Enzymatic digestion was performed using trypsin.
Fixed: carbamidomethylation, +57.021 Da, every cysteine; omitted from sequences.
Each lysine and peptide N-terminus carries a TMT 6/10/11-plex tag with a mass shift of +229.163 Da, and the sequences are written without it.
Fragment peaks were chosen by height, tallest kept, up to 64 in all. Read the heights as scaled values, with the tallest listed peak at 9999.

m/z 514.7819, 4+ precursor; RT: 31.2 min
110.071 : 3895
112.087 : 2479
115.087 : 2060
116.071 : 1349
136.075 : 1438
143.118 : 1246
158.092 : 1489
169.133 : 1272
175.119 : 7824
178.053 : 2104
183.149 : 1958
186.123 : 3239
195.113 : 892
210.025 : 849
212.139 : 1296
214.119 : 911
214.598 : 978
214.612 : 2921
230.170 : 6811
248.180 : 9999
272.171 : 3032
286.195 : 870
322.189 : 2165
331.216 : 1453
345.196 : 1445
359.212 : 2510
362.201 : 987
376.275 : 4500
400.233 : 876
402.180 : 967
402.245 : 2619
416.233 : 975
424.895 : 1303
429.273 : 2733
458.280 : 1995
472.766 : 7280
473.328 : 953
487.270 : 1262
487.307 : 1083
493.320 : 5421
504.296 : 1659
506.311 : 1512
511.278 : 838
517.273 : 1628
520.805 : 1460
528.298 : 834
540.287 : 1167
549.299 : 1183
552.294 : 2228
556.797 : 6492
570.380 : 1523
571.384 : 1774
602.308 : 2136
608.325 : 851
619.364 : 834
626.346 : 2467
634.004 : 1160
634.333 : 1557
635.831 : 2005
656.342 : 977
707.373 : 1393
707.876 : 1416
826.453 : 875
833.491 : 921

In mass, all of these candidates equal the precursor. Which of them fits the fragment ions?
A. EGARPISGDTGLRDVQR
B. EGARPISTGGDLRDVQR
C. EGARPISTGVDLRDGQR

Pick A, EGARPISGDTGLRDVQR.

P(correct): 0.99
Peak labels: 175.119 y1, 402.245 y3, 517.273 y4, 472.766 y8++, 602.308 y11++, 707.373 y13++, 359.212 b1, 416.233 b2, 487.270 b3, 322.189 b4++, 556.797 b9++, 635.831 b11++, 552.294 b14+++, 158.092 y1-NH3, 656.342 y5-NH3, 826.453 y7-NH3, 626.346 b4-NH3, 362.201 b5-NH3++, 331.216 a1, 112.087 imm(R-NH3), 230.170 intact tag, 707.876 y13++ isotope